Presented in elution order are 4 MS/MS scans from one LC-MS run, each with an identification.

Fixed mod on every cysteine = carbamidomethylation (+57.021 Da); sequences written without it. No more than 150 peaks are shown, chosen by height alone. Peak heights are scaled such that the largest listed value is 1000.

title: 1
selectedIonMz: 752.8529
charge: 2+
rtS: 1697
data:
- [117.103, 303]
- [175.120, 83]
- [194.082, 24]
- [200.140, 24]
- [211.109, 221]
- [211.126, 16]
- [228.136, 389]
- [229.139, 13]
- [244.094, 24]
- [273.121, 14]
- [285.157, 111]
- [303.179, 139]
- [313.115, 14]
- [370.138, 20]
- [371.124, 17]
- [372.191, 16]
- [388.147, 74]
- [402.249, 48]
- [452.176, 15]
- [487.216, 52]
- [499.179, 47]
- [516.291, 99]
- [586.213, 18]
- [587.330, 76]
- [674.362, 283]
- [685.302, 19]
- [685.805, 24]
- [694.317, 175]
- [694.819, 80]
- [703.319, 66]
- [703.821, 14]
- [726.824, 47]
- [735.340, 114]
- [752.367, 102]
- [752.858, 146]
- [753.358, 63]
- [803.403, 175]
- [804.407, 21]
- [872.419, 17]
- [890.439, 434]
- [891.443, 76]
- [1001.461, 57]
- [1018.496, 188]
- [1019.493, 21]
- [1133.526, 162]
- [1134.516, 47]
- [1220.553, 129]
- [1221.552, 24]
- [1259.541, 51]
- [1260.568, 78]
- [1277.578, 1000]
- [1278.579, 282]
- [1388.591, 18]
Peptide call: VQGSDQSESANVQR
Probability: 0.99
Lower-ranked matches: nothing close
Cleavages seen: 13 of 13
Fragment annotation: y(1) (175.120); y(2) (303.179); y(3) (402.249); y(4) (516.291); y(5) (587.330); y(6) (674.362); y(7) (803.403); y(8) (890.439); y(9) (1018.496); y(10) (1133.526); y(11) (1220.553); y(12) (1277.578); y(13)^2 (703.319); b(2) (228.136); b(3) (285.157); b(4) (372.191); b(5) (487.216); y(8)-H2O (872.419); y(13)-H2O^2 (694.317); b(2)-NH3 (211.109); a(2) (200.140); p^2 (752.858); internal DQ (244.094); internal QGS (273.121); internal QGSD (388.147); b(2) 13C (229.139); y(13)-H2O^2 13C (694.819); y(13)^2 13C (703.821); p^2 13C (753.358); y(7) 13C (804.407); y(8) 13C (891.443); y(9) 13C (1019.493); y(11) 13C (1221.552); y(12) 13C (1278.579)

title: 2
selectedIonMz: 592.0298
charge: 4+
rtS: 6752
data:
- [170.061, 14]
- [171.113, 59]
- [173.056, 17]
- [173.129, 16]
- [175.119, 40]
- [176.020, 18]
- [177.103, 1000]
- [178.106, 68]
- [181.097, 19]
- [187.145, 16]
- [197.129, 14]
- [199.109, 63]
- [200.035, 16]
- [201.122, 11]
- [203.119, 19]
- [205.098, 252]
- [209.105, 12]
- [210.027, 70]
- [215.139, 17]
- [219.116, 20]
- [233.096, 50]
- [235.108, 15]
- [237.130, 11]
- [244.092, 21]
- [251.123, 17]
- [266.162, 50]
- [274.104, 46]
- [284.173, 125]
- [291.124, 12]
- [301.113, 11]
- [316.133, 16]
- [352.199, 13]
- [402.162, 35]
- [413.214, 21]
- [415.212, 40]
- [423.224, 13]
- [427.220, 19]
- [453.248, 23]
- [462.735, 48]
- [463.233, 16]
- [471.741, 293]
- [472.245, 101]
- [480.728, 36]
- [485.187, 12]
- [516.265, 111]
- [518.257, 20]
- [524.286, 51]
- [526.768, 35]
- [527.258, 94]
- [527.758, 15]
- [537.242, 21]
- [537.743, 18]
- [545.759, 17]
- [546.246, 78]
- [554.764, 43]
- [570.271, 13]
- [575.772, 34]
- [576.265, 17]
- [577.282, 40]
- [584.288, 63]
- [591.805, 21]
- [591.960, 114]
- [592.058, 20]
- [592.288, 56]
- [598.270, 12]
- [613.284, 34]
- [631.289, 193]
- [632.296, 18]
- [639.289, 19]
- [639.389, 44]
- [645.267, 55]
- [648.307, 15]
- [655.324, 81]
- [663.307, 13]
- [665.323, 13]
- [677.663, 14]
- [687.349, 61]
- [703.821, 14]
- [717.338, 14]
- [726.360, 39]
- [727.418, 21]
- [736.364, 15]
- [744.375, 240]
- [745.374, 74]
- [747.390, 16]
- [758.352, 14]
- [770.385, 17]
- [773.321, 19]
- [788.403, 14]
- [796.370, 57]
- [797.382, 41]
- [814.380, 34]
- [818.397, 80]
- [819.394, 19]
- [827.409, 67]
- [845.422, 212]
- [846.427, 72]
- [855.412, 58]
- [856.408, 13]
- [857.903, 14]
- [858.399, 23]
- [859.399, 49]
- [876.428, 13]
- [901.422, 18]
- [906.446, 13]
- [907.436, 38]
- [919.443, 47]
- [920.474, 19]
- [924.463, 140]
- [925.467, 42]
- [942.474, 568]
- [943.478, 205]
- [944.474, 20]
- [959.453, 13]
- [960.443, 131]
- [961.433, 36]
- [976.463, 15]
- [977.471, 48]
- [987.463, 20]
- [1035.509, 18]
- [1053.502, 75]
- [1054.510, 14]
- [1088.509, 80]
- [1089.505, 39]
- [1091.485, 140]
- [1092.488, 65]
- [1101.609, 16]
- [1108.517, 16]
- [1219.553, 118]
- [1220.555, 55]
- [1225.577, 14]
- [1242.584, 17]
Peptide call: GFMTTIHAYTGDQPTLDTMHK
Probability: 0.99
Lower-ranked matches: nothing close
Cleavages seen: 10 of 20
Fragment annotation: y(2) (284.173); y(3) (415.212); y(4) (516.265); y(5) (631.289); y(6) (744.375); y(7) (845.422); y(8) (942.474); y(8)^2 (471.741); y(11) (1242.584); y(15)^2 (857.903); b(2) (205.098); y(2)-H2O (266.162); y(5)-H2O (613.284); y(6)-H2O (726.360); y(7)-H2O (827.409); y(8)-H2O (924.463); y(8)-H2O^2 (462.735); y(9)-NH3 (1053.502); y(9)-H2O^2 (526.768); y(9)-NH3^2 (527.258); b(12)-H2O^2 (639.289); b(16)-NH3^2 (859.399); a(2) (177.103); internal PT-CO (171.113); internal GD (173.056); internal PT-H2O (181.097); internal TI-CO (187.145); internal TI-H2O (197.129); internal PT (199.109); internal HA (209.105); internal TI (215.139); internal MT (233.096); internal AY (235.108); internal DQ (244.092); internal TGD (274.104); internal TIH (352.199); internal TGDQ (402.162); internal PTLD (427.220); internal TTIH (453.248); internal DTMH (485.187); a(2) 13C (178.106); y(8)-H2O^2 13C (463.233); y(8)^2 13C (472.245); y(9)-NH3^2 13C (527.758); y(5) 13C (632.296); y(6) 13C (745.374); y(7) 13C (846.427); y(15)^2 13C (858.399); y(8)-H2O 13C (925.467); y(8) 13C (943.478); y(8) 13C2 (944.474); y(9)-NH3 13C (1054.510)

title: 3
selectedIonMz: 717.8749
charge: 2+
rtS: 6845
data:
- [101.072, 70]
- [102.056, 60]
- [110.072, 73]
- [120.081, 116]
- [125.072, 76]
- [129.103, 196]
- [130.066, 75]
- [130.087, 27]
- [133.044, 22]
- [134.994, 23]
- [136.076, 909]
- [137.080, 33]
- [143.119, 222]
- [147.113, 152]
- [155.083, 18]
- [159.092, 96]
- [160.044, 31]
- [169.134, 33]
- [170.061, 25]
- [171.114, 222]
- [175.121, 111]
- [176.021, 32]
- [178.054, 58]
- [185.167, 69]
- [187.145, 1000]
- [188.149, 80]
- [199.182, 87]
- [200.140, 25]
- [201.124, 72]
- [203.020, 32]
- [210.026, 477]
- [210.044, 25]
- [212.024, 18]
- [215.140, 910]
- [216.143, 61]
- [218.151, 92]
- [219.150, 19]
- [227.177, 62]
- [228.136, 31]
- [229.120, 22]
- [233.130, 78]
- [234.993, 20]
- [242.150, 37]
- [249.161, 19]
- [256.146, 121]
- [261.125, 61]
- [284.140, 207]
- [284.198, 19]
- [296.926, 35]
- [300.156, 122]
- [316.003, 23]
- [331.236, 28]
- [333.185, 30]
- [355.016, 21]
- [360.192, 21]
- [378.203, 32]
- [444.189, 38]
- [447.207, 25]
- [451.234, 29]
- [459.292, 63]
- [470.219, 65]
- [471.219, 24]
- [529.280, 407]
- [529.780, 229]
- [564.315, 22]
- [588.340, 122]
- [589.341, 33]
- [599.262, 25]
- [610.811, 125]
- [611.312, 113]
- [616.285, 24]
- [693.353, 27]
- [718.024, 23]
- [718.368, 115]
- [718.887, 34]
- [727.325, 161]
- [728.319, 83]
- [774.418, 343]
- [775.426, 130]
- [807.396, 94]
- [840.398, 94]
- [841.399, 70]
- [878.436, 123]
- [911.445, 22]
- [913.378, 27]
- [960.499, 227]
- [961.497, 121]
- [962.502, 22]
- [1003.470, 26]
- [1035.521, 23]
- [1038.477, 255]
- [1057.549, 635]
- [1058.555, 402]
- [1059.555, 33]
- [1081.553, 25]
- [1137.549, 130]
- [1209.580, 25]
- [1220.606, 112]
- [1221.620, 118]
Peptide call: TLYPWWEQIAK
Probability: 0.99
Lower-ranked matches: nothing close
Cleavages seen: 9 of 10
Fragment annotation: y(1) (147.113); y(2) (218.151); y(3) (331.236); y(4) (459.292); y(5) (588.340); y(6) (774.418); y(7) (960.499); y(8) (1057.549); y(8)^2 (529.280); y(9) (1220.606); y(9)^2 (610.811); b(2) (215.140); b(3) (378.203); y(1)-H2O (129.103); y(1)-NH3 (130.087); y(2)-H2O (200.140); y(2)-NH3 (201.124); b(3)-H2O (360.192); a(2) (187.145); internal YP-CO (233.130); internal QI (242.150); internal PW-CO (256.146); internal YP (261.125); internal PW (284.140); internal WEQ (444.189); internal YPW (447.207); internal PWW (470.219); internal PWWE (599.262); internal PWWEQ (727.325); imm Q (101.072); imm E (102.056); imm Y (136.076); imm W (159.092); imm Y 13C (137.080); a(2) 13C (188.149); b(2) 13C (216.143); internal PWW 13C (471.219); y(8)^2 13C (529.780); y(5) 13C (589.341); y(9)^2 13C (611.312); y(6) 13C (775.426); y(7) 13C (961.497); y(7) 13C2 (962.502); y(8) 13C (1058.555); y(8) 13C2 (1059.555); y(9) 13C (1221.620)
Further peaks fit a co-eluting peptide: GLEVCANEIFER, 2+, precursor 718.85. Ions: b(2) (171.114); y(1) (175.121); b(3) (300.156); y(3) (451.234); y(4) (564.315); y(7) (878.436); y(8) (1038.477)

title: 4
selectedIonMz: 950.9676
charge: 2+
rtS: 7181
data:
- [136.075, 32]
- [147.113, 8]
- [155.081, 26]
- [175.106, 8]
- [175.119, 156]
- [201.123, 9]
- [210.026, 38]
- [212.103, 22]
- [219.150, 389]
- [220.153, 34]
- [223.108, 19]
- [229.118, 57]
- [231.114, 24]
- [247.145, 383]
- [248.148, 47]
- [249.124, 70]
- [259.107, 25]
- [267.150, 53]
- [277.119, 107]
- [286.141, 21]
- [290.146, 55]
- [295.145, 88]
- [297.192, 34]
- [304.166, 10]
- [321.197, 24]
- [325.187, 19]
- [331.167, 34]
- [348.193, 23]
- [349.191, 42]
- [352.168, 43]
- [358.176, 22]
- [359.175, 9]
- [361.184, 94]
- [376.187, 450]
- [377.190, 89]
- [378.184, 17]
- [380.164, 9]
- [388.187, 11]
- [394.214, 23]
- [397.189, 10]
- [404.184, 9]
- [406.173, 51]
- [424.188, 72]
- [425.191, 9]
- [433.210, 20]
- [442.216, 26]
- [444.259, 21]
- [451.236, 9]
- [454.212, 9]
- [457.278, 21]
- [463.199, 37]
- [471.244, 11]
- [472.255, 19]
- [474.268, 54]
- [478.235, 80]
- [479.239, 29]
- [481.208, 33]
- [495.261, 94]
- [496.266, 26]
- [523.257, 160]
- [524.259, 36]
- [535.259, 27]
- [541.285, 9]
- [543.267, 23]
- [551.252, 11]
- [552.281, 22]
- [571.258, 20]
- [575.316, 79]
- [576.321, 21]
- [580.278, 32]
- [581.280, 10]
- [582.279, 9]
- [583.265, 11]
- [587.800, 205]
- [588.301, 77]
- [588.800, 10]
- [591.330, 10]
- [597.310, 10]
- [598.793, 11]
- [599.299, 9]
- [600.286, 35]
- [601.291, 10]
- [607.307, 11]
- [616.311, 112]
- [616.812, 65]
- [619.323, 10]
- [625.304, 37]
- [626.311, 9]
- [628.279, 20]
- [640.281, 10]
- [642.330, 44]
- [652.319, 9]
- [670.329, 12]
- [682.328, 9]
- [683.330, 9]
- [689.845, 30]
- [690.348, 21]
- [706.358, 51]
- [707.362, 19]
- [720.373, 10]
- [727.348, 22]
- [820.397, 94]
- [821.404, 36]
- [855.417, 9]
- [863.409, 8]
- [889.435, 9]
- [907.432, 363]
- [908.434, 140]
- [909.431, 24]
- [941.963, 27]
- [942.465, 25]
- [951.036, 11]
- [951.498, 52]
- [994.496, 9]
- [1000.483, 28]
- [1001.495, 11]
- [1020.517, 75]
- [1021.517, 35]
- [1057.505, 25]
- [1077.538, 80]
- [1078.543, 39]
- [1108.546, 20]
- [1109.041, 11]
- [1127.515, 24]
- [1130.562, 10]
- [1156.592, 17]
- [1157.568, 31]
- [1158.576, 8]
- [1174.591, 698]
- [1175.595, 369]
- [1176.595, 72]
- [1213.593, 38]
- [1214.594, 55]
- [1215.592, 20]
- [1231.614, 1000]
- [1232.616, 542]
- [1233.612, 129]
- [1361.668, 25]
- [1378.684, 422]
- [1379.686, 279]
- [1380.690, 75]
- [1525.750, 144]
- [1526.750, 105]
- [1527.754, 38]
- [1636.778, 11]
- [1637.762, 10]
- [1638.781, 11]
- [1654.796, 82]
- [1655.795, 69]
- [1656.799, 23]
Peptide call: FVEFFGPGLSNMTLADR
Probability: 0.99
Lower-ranked matches: nothing close
Cleavages seen: 15 of 16
Fragment annotation: y(1) (175.119); y(2) (290.146); y(3) (361.184); y(4) (474.268); y(5) (575.316); y(6) (706.358); y(7) (820.397); y(8) (907.432); y(9) (1020.517); y(10) (1077.538); y(11) (1174.591); y(11)^2 (587.800); y(12) (1231.614); y(12)^2 (616.311); y(13) (1378.684); y(13)^2 (689.845); y(14) (1525.750); y(15) (1654.796); b(2) (247.145); b(3) (376.187); b(4) (523.257); b(5) (670.329); b(6) (727.348); y(11)-NH3 (1157.568); y(12)-H2O (1213.593); y(12)-NH3 (1214.594); y(12)-H2O^2 (607.307); y(15)-H2O (1636.778); b(3)-H2O (358.176); b(5)-H2O (652.319); b(8)-H2O (863.409); a(2) (219.150); a(3) (348.193); a(4) (495.261); a(5) (642.330); p-H2O^2 (941.963); internal GP (155.081); internal LS (201.123); internal GPG (212.103); internal VE (229.118); internal EF-CO (249.124); internal EF-H2O (259.107); internal FF-CO (267.150); internal EF (277.119); internal FF (295.145); internal GPGL (325.187); internal FFG (352.168); internal FGPG (359.175); internal EFF (424.188); internal EFFG (481.208); internal PGLSNM (600.286); a(2) 13C (220.153); b(2) 13C (248.148); b(3) 13C (377.190); internal EFF 13C (425.191); a(4) 13C (496.266); b(4) 13C (524.259); y(5) 13C (576.321); y(11)^2 13C (588.301); y(11)^2 13C2 (588.800); internal PGLSNM 13C (601.291); y(12)^2 13C (616.812); y(13)^2 13C (690.348); y(6) 13C (707.362); y(7) 13C (821.404); y(8) 13C (908.434); y(8) 13C2 (909.431); p-H2O^2 13C (942.465); y(9) 13C (1021.517); y(10) 13C (1078.543); y(11)-NH3 13C (1158.576); y(11) 13C (1175.595); y(11) 13C2 (1176.595); y(12)-NH3 13C (1215.592); y(12) 13C (1232.616); y(12) 13C2 (1233.612); y(13) 13C (1379.686); y(13) 13C2 (1380.690); y(14) 13C (1526.750); y(14) 13C2 (1527.754); y(15) 13C (1655.795); y(15) 13C2 (1656.799)

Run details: The protease here was trypsin. MS instrument: Q Exactive.